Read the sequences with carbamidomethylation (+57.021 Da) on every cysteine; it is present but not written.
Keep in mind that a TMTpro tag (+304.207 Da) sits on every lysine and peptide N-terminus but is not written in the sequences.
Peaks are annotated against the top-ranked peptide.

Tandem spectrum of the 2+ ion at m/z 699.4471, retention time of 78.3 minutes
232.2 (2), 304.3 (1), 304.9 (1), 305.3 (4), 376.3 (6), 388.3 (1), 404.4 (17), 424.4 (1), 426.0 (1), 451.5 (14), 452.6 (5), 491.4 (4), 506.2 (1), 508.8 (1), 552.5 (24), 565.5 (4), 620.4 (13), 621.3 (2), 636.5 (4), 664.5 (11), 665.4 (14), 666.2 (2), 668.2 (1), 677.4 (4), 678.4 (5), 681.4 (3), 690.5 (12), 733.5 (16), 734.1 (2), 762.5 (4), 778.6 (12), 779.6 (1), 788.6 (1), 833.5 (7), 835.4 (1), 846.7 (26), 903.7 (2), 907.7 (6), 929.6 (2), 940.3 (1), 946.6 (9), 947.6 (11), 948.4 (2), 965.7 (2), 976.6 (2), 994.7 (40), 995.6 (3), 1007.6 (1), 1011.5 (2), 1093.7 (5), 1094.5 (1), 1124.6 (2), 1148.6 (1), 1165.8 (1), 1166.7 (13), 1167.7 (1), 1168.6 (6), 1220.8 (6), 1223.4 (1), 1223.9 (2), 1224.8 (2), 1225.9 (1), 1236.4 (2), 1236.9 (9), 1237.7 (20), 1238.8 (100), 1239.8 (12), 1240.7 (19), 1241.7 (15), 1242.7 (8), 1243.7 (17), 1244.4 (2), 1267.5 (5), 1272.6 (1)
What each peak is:
376.3: a1
404.4: b1
451.5: y1
452.6: y1 M+1
491.4: b2
552.5: y2
620.4: b3
621.3: b3 M+1
665.4: y3
690.5: precursor-H2O²⁺
733.5: b4
778.6: y4
779.6: y4 M+1
846.7: b5
907.7: y5
929.6: b6-H2O
947.6: b6
948.4: b6 M+1
994.7: y6
995.6: y6 M+1
Possible sequences:
1. VSELITK: 0.99
Modifications: only the fixed ones
Calculated monoisotopic mass: 1396.8787 Da
Explained intensity: 41%
Cleavages seen: 6 of 6
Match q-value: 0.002

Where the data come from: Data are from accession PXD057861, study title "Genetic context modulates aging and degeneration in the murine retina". This sample is of Mus musculus origin. Recorded for this sample: material: retina; mixed conditions: nine mouse strains at 4, 12 and 18 months, both sexes, plus pooled carrier channel. Digestion was done with trypsin. Recorded with CID fragmentation (instrument: Orbitrap Eclipse). Fragments were measured at unit resolution, so match them within 0.5 m/z.